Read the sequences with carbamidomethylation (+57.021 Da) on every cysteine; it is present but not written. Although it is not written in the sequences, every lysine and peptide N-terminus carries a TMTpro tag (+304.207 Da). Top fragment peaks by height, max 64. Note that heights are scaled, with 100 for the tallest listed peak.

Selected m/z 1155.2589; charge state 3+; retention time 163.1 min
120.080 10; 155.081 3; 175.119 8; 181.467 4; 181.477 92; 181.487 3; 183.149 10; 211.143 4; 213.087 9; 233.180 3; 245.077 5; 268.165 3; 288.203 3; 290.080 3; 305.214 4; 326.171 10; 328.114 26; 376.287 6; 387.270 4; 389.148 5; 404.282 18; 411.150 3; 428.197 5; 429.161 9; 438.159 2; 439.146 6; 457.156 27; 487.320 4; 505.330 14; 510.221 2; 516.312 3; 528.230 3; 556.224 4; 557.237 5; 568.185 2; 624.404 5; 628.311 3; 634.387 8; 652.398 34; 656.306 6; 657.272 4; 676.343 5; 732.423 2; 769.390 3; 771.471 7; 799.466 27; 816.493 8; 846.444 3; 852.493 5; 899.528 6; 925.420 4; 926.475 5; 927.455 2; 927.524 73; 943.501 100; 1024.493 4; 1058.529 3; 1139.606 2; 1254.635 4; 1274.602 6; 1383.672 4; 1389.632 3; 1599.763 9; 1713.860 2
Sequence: VTFFQPDDEVVGILPLDSEDPGLCEVIR [99%]
Modifications: only the fixed ones
Elemental formula: C149[13C]7H244N34[15N]2O50S
Monoisotopic mass: 3462.7553 Da
Precursor error: -0.1 ppm
Bonds covered: 19 of 27
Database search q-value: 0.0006
From protein: Quinone oxidoreductase-like protein 1 (Cryzl1, Q921W4)
Location: 77-104
Observed mass: 3462.755 Da
Order not fixed by the main ion series: P6-D7, V10-L14, P15-L16, S18-E19, G22-L23
Assigned peaks:
120.080 10 [immonium F]; 155.081 3 [PG internal]; 175.119 8 [y1]; 181.467 4 [?]; 181.477 92 [?]; 181.487 3 [?]; 183.149 10 [LP-CO internal]; 211.143 4 [LP internal]; 213.087 9 [PD internal]; 233.180 3 [?]; 245.077 5 [DE internal]; 268.165 3 [PGL internal]; 288.203 3 [y2]; 290.080 3 [CE internal]; 305.214 4 [whole tag]; 326.171 10 [PLD internal]; 328.114 26 [PDD internal]; 376.287 6 [a1]; 387.270 4 [y3]; 389.148 5 [CEV internal]; 404.282 18 [b1]; 411.150 3 [?]; 428.197 5 [PGLC internal]; 429.161 9 [SEDP internal]; 438.159 2 [?]; 439.146 6 [?]; 457.156 27 [PDDE internal]; 487.320 4 [b2-H2O]; 505.330 14 [b2]; 510.221 2 [?]; 516.312 3 [y4]; 528.230 3 [?]; 556.224 4 [PDDEV internal]; 557.237 5 [PGLCE internal]; 568.185 2 [?]; 624.404 5 [a3]; 628.311 3 [?]; 634.387 8 [b3-H2O]; 652.398 34 [b3]; 656.306 6 [PGLCEV internal]; 657.272 4 [PLDSED internal]; 676.343 5 [y5]; 732.423 2 [?]; 769.390 3 [?]; 771.471 7 [a4]; 799.466 27 [b4]; 816.493 8 [?]; 846.444 3 [y7]; 852.493 5 [?]; 899.528 6 [a5]; 925.420 4 [?]; 926.475 5 [y8-NH3]; 927.455 2 [?]; 927.524 73 [b5]; 943.501 100 [y8]; 1024.493 4 [?]; 1058.529 3 [y9]; 1139.606 2 [b7]; 1254.635 4 [b8]; 1274.602 6 [y11]; 1383.672 4 [b9]; 1389.632 3 [y12]; 1599.763 9 [y14]; 1713.860 2 [?]

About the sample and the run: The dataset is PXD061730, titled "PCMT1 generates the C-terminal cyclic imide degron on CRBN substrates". Species in the dataset: Homo sapiens and Mus musculus. The sample: run type: fraction series; material: hippocampus; tmt channels: wild type and Crbn knockout mice (4 each); fraction: 4. Peptides were generated by digestion with trypsin. The peptide ions were fragmented by HCD; the mass spectrometer was Orbitrap Eclipse.